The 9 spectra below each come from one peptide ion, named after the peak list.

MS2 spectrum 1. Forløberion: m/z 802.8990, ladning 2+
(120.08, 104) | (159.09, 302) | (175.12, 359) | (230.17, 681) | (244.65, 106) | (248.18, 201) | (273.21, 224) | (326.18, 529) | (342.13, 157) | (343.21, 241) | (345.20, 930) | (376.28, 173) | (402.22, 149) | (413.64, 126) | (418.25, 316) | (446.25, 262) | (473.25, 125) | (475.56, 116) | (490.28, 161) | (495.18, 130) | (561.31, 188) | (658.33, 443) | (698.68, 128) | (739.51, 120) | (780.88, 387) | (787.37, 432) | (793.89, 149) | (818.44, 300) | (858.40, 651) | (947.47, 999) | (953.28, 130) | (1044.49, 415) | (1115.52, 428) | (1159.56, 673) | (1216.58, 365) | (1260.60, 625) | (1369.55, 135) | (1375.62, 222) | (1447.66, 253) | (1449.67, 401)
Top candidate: [TMT6plex]-DTPDEAWAFPAR, 99%
Theoretical neutral mass: 1603.7834 Da
Bonds covered: 9 of 11
Fragment annotation: [(175.12, "y1"), (343.21, "y3"), (490.28, "y4"), (561.31, "y5"), (818.44, "y7"), (947.47, "y8"), (1159.56, "y10"), (1260.60, "y11"), (345.20, "b1"), (446.25, "b2"), (658.33, "b4"), (787.37, "b5"), (858.40, "b6"), (1044.49, "b7"), (1115.52, "b8"), (326.18, "y3-NH3"), (473.25, "y4-NH3"), (418.25, "a2"), (793.89, "parent-H2O++"), (342.13, "int PDE"), (120.08, "immonium F"), (159.09, "immonium W"), (230.17, "tag ion")]

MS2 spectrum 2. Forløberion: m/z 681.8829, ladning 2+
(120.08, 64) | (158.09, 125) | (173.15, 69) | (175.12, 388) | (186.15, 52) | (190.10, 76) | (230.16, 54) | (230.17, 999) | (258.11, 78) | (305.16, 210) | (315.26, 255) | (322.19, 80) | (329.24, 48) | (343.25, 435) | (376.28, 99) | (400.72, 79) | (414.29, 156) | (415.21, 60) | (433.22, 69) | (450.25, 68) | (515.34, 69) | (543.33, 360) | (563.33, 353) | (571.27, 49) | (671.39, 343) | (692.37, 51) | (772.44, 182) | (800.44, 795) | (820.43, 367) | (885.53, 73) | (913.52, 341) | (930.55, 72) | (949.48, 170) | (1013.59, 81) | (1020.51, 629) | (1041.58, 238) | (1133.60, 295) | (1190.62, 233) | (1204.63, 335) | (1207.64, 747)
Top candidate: [TMT6plex]-LAEQELQFR, 99%
Theoretical neutral mass: 1361.7506 Da
Bonds covered: 8 of 8
Fragment annotation: [(175.12, "y1"), (322.19, "y2"), (450.25, "y3"), (563.33, "y4"), (692.37, "y5"), (820.43, "y6"), (949.48, "y7"), (1020.51, "y8"), (343.25, "b1"), (414.29, "b2"), (543.33, "b3"), (671.39, "b4"), (800.44, "b5"), (913.52, "b6"), (1041.58, "b7"), (158.09, "y1-NH3"), (305.16, "y2-NH3"), (433.22, "y3-NH3"), (315.26, "a1"), (515.34, "a3"), (772.44, "a5"), (885.53, "a6"), (1013.59, "a7"), (258.11, "int EQ"), (120.08, "immonium F"), (230.17, "tag ion")]

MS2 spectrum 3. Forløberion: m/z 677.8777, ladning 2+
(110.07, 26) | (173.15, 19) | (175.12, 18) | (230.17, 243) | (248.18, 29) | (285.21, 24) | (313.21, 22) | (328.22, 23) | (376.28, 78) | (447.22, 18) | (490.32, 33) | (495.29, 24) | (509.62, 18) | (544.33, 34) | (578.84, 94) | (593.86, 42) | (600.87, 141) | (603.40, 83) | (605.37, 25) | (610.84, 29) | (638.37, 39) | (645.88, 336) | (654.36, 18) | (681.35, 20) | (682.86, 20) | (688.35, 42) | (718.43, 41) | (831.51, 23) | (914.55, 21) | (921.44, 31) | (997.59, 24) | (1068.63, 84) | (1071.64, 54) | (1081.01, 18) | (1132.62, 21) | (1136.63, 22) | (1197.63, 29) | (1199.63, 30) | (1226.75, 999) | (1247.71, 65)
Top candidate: [TMT6plex]-M[Oxidation]M[Oxidation]LDLNK[TMT6plex], 90%
Theoretical neutral mass: 1353.7402 Da
Bonds covered: 5 of 6
Fragment annotation: [(376.28, "y1"), (490.32, "y2"), (603.40, "y3"), (718.43, "y4"), (831.51, "y5"), (914.55, "y6-CH4SO"), (688.35, "b4-CH4SO"), (645.88, "parent-CH4SO++"), (230.17, "tag ion")]

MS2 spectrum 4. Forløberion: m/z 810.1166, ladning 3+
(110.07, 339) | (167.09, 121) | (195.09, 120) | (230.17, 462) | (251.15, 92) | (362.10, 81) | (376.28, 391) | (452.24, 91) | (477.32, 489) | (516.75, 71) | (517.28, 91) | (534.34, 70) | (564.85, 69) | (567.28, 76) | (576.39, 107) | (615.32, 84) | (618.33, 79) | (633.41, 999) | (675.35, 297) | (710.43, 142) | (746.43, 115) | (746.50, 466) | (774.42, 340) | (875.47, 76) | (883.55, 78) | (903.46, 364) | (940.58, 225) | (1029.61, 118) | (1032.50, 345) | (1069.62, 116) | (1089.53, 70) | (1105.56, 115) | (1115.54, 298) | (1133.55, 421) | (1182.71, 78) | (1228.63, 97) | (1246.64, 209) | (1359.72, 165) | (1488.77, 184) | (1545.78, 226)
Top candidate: [TMT6plex]-TGETGVEETILEGHLGVTK[TMT6plex], 99%
Theoretical neutral mass: 2427.3263 Da
Bonds covered: 16 of 18
Fragment annotation: [(376.28, "y1"), (477.32, "y2"), (576.39, "y3"), (633.41, "y4"), (746.50, "y5"), (883.55, "y6"), (940.58, "y7"), (1069.62, "y8"), (1182.71, "y9"), (517.28, "b3"), (618.33, "b4"), (675.35, "b5"), (774.42, "b6"), (903.46, "b7"), (1032.50, "b8"), (1133.55, "b9"), (1246.64, "b10"), (1359.72, "b11"), (1488.77, "b12"), (1545.78, "b13"), (1115.54, "b9-H2O"), (1228.63, "b10-H2O"), (746.43, "a6"), (875.47, "a7"), (1105.56, "a9"), (167.09, "int GH-CO"), (195.09, "int GH"), (251.15, "int HL"), (110.07, "immonium H"), (230.17, "tag ion")]

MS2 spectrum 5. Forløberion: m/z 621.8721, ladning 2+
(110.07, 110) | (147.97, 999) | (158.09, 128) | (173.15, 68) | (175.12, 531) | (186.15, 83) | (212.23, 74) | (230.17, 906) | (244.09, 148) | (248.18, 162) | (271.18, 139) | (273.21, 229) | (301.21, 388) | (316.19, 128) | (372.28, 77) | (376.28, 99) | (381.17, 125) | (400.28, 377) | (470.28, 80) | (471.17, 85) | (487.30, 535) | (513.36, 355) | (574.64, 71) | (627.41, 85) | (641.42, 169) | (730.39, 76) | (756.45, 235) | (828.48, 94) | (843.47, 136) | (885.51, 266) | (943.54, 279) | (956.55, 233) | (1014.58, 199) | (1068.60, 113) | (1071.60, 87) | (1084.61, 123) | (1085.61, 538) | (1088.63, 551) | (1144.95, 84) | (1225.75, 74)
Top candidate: [TMT6plex]-AVIQDQALR, 99%
Theoretical neutral mass: 1241.7295 Da
Bonds covered: 6 of 8
Fragment annotation: [(175.12, "y1"), (487.30, "y4"), (730.39, "y6"), (843.47, "y7"), (301.21, "b1"), (400.28, "b2"), (513.36, "b3"), (641.42, "b4"), (756.45, "b5"), (158.09, "y1-NH3"), (271.18, "y2-NH3"), (470.28, "y4-NH3"), (273.21, "a1"), (372.28, "a2"), (230.17, "tag ion")]

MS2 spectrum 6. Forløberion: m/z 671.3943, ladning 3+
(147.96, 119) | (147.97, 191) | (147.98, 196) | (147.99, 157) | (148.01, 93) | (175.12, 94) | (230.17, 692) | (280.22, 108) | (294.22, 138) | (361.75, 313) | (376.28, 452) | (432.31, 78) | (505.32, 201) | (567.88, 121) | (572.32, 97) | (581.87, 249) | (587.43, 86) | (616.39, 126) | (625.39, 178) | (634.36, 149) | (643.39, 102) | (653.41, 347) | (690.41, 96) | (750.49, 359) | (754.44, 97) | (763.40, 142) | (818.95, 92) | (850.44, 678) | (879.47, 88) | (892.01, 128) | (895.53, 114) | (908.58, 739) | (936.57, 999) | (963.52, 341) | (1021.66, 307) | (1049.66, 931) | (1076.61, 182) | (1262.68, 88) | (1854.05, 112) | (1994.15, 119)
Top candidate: [TMT6plex]-K[TMT6plex]YWLISEEEK[TMT6plex], 99%
Theoretical neutral mass: 2011.1599 Da
Bonds covered: 9 of 9
Fragment annotation: [(376.28, "y1"), (505.32, "y2"), (634.36, "y3"), (763.40, "y4"), (850.44, "y5"), (963.52, "y6"), (1076.61, "y7"), (1262.68, "y8"), (587.43, "b1"), (294.22, "b1++"), (750.49, "b2"), (936.57, "b3"), (1049.66, "b4"), (581.87, "b5++"), (625.39, "b6++"), (754.44, "b8++"), (818.95, "b9++"), (616.39, "b6-H2O++"), (908.58, "a3"), (1021.66, "a4"), (230.17, "tag ion")]

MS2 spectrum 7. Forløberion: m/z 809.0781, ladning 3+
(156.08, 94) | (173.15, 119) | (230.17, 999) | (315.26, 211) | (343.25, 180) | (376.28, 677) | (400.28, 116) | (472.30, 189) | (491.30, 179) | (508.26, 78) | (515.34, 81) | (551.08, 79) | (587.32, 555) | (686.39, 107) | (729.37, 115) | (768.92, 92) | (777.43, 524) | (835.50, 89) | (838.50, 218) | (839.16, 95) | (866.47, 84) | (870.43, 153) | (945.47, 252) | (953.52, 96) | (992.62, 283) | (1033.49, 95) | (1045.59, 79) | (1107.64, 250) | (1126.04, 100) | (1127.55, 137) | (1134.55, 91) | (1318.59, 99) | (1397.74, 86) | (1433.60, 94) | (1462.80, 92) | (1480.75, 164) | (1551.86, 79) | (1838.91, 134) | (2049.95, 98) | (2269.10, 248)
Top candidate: [TMT6plex]-IEDVGSDEEDDSGK[TMT6plex]DK[TMT6plex], 99%
Theoretical neutral mass: 2424.2112 Da
Bonds covered: 9 of 15
Fragment annotation: [(376.28, "y1"), (491.30, "y2"), (992.62, "y5"), (1107.64, "y6"), (1480.75, "y9"), (870.43, "y12++"), (1838.91, "y13"), (343.25, "b1"), (472.30, "b2"), (587.32, "b3"), (686.39, "b4"), (945.47, "b7"), (1318.59, "b10"), (1433.60, "b11"), (2049.95, "b15"), (1033.49, "y15-NH3++"), (315.26, "a1"), (230.17, "tag ion")]

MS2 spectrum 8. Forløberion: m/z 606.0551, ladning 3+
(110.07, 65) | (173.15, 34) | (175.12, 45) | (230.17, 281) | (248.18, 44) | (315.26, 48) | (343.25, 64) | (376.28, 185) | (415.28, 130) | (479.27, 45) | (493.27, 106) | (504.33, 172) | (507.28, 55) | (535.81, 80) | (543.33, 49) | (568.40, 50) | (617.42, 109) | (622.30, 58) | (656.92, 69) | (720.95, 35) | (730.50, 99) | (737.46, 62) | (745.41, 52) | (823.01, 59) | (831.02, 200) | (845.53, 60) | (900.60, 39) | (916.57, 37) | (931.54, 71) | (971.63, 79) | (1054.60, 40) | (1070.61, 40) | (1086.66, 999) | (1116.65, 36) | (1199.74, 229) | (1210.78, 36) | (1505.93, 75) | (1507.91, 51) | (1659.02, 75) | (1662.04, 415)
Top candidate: [TMT6plex]-IK[TMT6plex]EAADIIQK[TMT6plex], 99%
Theoretical neutral mass: 1815.1438 Da
Bonds covered: 9 of 9
Fragment annotation: [(376.28, "y1"), (504.33, "y2"), (617.42, "y3"), (730.50, "y4"), (845.53, "y5"), (916.57, "y6"), (1116.65, "y8"), (737.46, "y9++"), (343.25, "b1"), (415.28, "b3++"), (900.60, "b4"), (971.63, "b5"), (1086.66, "b6"), (1199.74, "b7"), (656.92, "b8++"), (720.95, "b9++"), (315.26, "a1"), (230.17, "tag ion")]

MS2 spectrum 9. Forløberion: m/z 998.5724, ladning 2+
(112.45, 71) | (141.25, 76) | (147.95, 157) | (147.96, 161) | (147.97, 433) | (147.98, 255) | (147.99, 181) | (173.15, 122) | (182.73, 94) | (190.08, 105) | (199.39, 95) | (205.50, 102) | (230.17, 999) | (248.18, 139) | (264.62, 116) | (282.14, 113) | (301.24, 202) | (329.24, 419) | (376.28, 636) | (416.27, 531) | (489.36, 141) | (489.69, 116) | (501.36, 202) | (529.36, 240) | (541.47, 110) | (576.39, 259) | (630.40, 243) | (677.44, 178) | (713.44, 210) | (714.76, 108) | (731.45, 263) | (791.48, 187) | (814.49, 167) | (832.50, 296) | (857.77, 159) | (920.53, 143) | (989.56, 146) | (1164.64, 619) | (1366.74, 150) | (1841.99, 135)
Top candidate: [TMT6plex]-VSITTTPFENTSIK[TMT6plex], 99%
Theoretical neutral mass: 1995.1294 Da
Bonds covered: 11 of 13
Fragment annotation: [(376.28, "y1"), (489.36, "y2"), (576.39, "y3"), (677.44, "y4"), (791.48, "y5"), (1164.64, "y8"), (1366.74, "y10"), (329.24, "b1"), (416.27, "b2"), (529.36, "b3"), (630.40, "b4"), (731.45, "b5"), (832.50, "b6"), (713.44, "b5-H2O"), (814.49, "b6-H2O"), (301.24, "a1"), (501.36, "a3"), (989.56, "parent-H2O++"), (230.17, "tag ion")]

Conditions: Sample source (organism): Canis lupus familiaris. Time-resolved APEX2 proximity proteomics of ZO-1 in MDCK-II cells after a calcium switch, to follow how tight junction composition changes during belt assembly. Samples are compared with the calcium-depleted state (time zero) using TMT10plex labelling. Peptides were generated by digestion with trypsin. Acquisition instrument: Orbitrap Fusion Lumos.